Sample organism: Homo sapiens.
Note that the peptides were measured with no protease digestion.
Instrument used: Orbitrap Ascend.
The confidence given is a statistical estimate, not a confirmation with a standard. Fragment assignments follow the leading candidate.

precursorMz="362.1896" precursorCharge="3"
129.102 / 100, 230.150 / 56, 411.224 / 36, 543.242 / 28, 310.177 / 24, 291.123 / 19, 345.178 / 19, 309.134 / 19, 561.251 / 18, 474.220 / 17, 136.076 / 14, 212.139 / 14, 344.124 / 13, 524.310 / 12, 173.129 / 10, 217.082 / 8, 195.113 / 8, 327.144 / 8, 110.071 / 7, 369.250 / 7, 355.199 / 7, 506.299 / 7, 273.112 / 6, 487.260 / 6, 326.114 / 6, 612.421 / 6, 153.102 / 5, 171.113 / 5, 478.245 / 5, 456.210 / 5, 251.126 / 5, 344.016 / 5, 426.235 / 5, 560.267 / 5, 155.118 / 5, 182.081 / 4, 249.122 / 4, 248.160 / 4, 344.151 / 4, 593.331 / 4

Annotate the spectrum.
182.081 -> y1 +Y, 310.177 -> y2 +K, 411.224 -> y3 +T, 524.310 -> y4 +L, 230.150 -> b2 +KT, 345.178 -> b3 +D, 474.220 -> b4 +E, 561.251 -> b5 +S, 506.299 -> y4-H2O, 593.331 -> y5-H2O, 212.139 -> b2-H2O, 456.210 -> b4-H2O, 543.242 -> b5-H2O, 217.082 -> TD internal, 136.076 -> immonium Y

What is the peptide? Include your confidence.
#1 KTDESLTKY, 0.99

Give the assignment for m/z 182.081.
m/z 182.081 is y1: the last residue (Y), charge 1+.

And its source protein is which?
Chromodomain-helicase-DNA-binding protein 8 (CHD8, Q9HCK8), residues 1838 to 1846.